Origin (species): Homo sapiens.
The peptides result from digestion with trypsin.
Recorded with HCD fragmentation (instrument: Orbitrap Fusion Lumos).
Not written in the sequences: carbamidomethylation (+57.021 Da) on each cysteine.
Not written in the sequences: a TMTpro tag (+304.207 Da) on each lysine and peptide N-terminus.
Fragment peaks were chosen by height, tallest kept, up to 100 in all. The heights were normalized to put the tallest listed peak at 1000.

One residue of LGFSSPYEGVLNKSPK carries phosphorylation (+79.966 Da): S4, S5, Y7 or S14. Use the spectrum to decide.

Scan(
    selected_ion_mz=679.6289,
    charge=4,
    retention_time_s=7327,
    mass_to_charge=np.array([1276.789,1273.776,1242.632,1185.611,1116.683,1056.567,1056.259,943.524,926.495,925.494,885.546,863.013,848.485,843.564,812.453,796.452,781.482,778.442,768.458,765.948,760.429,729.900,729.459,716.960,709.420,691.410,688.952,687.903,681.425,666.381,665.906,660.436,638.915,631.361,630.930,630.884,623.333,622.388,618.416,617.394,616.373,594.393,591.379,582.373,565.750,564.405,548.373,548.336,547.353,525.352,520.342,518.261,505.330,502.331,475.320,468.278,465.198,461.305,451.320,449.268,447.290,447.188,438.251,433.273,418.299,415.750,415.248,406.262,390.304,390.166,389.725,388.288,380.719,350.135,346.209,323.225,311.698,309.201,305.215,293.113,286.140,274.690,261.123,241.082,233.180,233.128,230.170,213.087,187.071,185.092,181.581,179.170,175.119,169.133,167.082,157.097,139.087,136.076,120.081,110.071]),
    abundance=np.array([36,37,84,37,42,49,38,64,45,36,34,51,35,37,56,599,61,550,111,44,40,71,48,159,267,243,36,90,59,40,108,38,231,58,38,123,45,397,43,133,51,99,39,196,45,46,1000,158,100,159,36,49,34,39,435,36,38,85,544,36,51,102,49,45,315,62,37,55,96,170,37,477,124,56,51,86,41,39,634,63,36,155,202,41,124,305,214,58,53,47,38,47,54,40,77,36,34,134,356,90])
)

S14 is the modified position, so the peptide reads LGFSSPYEGVLNKS[Phospho]PK. Placement on S14 fits y5²⁺ at 631.361, y6²⁺ at 687.903 and b9 at 1242.632; placement on Y7 does not. Checked against y6²⁺ at 687.903, b5 at 796.452 and b9 at 1242.632: S14 fits, no fit for S5. Ion evidence (y6²⁺ at 687.903, b4 at 709.420 and b5 at 796.452) fits S14, not S4.

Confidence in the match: high, 99%
Peaks accounted for:
548.373 → y2
305.215 → intact tag
796.452 → b5
778.442 → b5-H2O
451.320 → y1
475.320 → b2
622.388 → b3
120.081 → imm F
418.299 → b1
233.128 → internal PY-CO
709.420 → b4
691.410 → b4-H2O
638.915 → y6-H3PO4²⁺
261.123 → internal PY
582.373 → y5-H3PO4²⁺
390.166 → internal PYE
525.352 → y4-H3PO4²⁺
716.960 → y8-H3PO4²⁺
274.690 → y2²⁺
136.076 → imm Y
617.394 → y3-H3PO4
768.458 → a5
447.188 → internal PYEG
547.353 → internal NK
594.393 → a3
390.304 → a1
687.903 → y6²⁺
1242.632 → b9
167.082 → internal SP-H2O
293.113 → internal YE
781.482 → y9-H3PO4²⁺
681.425 → a4
631.361 → y5²⁺
350.135 → internal YEG
187.071 → internal EG
863.013 → y10-H3PO4²⁺
1056.567 → b7
185.092 → internal SP
765.948 → y8²⁺
309.201 → y3-H3PO4²⁺
660.436 → internal LNK
1185.611 → b8
286.140 → internal EGV
157.097 → internal GV